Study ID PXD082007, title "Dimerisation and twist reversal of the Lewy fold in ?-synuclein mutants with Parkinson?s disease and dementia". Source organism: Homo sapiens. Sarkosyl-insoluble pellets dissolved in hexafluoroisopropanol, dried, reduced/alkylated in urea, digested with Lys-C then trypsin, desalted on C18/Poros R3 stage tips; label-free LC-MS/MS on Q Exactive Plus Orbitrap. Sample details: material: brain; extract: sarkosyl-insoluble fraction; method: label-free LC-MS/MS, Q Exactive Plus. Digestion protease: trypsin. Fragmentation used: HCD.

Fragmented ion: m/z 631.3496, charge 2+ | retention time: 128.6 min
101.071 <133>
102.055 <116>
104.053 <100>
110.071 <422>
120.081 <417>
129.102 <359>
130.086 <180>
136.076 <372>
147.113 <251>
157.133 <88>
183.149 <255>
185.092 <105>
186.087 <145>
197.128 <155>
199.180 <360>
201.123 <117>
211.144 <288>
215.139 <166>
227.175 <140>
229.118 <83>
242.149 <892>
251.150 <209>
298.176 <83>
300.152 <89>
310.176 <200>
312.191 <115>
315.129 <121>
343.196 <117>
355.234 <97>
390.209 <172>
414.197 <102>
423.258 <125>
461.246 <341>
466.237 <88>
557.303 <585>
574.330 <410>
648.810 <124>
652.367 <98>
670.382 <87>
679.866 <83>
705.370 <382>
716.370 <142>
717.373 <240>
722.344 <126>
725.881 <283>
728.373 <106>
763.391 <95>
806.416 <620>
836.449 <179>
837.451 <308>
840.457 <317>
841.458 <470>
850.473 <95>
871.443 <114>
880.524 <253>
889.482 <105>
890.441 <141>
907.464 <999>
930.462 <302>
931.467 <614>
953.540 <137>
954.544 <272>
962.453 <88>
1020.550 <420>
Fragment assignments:
y3: 390.21
y4: 461.25
y5: 574.33
y6: 705.37
y7: 806.42
y8: 907.46
y9: 1020.55
b3: 242.15
b4: 355.23
y5-NH3: 557.30
y8-NH3: 890.44
a2: 101.07
imm(M): 104.05
Sequence: GAILTTMLATRN
Assignment confidence: 99%
Close rivals: none found
Mass error: -1.1 ppm
Intensity explained: 35%
Cleavage: one end was not made by the enzyme
Order not fixed by the main ion series: G1-I3, T10-N12